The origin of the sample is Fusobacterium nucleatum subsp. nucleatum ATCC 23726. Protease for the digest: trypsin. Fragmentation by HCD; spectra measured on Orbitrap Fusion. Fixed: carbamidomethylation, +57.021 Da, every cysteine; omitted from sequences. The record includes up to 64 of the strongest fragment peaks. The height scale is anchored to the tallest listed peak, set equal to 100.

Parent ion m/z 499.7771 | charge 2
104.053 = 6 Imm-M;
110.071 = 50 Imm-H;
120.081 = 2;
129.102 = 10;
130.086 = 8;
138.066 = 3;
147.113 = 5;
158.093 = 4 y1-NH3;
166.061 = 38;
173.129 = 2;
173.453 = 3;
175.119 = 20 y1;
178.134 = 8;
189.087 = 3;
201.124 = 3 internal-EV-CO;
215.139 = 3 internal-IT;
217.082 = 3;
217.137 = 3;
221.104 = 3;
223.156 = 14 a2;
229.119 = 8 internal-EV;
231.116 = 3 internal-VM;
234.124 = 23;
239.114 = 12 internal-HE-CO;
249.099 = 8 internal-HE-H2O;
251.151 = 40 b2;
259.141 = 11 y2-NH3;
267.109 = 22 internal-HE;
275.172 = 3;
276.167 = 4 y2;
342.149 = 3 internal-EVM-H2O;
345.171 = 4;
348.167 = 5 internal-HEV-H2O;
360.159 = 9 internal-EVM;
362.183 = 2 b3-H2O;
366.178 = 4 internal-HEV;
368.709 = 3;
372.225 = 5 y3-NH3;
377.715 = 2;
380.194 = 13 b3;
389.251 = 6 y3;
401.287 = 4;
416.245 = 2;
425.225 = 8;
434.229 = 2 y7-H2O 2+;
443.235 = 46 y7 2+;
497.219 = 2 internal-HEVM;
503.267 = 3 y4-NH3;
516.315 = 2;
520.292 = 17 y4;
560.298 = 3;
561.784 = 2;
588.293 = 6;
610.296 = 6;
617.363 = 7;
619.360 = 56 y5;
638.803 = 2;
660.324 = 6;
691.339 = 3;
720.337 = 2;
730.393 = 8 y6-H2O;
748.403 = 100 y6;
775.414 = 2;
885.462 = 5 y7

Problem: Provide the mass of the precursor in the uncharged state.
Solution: 997.540 Da = 2 × (m/z − 1.00728).

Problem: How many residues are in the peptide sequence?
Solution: The peptide has 8 residues.

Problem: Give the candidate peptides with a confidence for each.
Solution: IHEVMITR
Match confidence: high
Alternative assignments: none